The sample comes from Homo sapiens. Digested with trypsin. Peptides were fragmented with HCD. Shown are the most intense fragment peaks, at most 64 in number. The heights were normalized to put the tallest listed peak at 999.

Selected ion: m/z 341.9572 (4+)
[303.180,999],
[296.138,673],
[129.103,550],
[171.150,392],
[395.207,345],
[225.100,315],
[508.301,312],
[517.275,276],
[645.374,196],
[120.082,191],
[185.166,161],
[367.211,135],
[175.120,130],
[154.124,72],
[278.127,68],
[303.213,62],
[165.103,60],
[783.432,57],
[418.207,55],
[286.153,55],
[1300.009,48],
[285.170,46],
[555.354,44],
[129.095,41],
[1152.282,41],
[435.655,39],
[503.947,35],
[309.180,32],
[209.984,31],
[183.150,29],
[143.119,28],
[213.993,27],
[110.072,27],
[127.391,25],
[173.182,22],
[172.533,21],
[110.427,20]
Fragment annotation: 175.120: y1 +R, 303.180: y2 +Q, 418.207: y3 +D, 517.275: y4 +V, 645.374: y5 +K, 225.100: b2 +SH, 296.138: b3 +A, 395.207: b4 +V, 285.170: y2-H2O, 286.153: y2-NH3, 278.127: b3-H2O, 367.211: a4, 110.072: imm(H)
Proposed peptide: SHAVLLVKVDQR, 0.99
Modified residues: none; Precursor error: +4.5 ppm; Share of listed intensity explained: 59%; Cleavages seen: 8 of 11; Species: Homo sapiens; Precursor neutral mass: 1363.800 Da